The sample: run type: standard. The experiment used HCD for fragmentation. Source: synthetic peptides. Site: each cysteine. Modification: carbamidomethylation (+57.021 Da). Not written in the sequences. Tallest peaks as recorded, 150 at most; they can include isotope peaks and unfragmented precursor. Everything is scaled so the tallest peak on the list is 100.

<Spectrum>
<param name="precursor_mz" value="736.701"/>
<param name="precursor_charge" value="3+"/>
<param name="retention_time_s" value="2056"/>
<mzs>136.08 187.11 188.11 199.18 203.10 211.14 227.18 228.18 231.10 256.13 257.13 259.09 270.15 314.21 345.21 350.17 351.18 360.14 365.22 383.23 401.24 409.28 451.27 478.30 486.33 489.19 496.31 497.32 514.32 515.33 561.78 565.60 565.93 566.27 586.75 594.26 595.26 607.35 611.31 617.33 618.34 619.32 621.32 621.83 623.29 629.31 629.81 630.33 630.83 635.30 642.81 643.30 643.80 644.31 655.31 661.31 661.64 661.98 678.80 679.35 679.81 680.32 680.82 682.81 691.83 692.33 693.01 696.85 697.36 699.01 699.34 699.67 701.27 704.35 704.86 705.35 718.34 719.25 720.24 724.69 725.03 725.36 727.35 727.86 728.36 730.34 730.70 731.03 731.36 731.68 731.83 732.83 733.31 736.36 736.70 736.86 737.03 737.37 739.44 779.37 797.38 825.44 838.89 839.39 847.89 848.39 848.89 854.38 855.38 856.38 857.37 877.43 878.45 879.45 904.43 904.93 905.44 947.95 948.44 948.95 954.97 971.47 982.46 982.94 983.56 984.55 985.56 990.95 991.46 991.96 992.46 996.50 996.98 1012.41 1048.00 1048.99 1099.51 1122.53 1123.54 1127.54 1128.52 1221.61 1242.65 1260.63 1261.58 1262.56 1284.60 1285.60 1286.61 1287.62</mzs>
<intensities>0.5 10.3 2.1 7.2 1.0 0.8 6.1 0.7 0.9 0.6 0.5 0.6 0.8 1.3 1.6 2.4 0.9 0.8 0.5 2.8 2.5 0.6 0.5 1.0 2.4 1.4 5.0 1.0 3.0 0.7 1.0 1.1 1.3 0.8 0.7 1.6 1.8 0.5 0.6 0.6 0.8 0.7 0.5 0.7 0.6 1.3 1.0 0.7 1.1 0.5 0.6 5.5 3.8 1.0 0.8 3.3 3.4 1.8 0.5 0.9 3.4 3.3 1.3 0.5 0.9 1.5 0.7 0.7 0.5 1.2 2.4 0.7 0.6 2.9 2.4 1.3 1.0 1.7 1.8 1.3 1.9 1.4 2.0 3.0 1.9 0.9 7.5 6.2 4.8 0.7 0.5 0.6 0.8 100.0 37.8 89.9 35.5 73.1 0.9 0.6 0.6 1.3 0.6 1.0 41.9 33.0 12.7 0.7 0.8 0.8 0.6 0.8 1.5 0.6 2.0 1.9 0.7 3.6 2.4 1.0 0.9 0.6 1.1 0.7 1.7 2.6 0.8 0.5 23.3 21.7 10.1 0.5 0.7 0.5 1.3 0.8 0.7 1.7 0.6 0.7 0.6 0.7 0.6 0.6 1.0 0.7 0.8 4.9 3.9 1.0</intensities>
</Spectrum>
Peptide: LLSSIPIQGHSHWEETSMR
Probability correct: 90%
Alternative assignments: none
Mods: none
Molecular formula: C96H150N28O30S
Explained intensity: 53%
Measured neutral mass: 2207.081 Da
Ions assigned: 623.29 is y5, 678.80 is y11++, 847.89 is y14++, 904.43 is y15++, 947.95 is y16++, 991.46 is y17++, 661.31 is y17+++, 1048.00 is y18++, 699.01 is y18+++, 227.18 is b2, 314.21 is b3, 401.24 is b4, 514.32 is b5, 838.89 is y14-H2O++, 839.39 is y14-NH3++, 982.46 is y17-H2O++, 982.94 is y17-NH3++, 383.23 is b4-H2O, 496.31 is b5-H2O, 199.18 is a2, 486.33 is a5, 730.70 is precursor-H2O+++, 736.70 is precursor+++, 203.10 is internal-ET-CO, 211.14 is internal-IP, 231.10 is internal-ET, 259.09 is internal-EE, 360.14 is internal-EET, 228.18 is b2 iso1, 497.32 is b5-H2O iso1, 515.33 is b5 iso1, 661.64 is y17+++ iso1, 661.98 is y17+++ iso2, 699.34 is y18+++ iso1, 699.67 is y18+++ iso2, 731.03 is precursor-H2O+++ iso1, 731.36 is precursor-H2O+++ iso2, 737.03 is precursor+++ iso1, 737.37 is precursor+++ iso2, 848.39 is y14++ iso1, 848.89 is y14++ iso2, 991.96 is y17++ iso1, 992.46 is y17++ iso2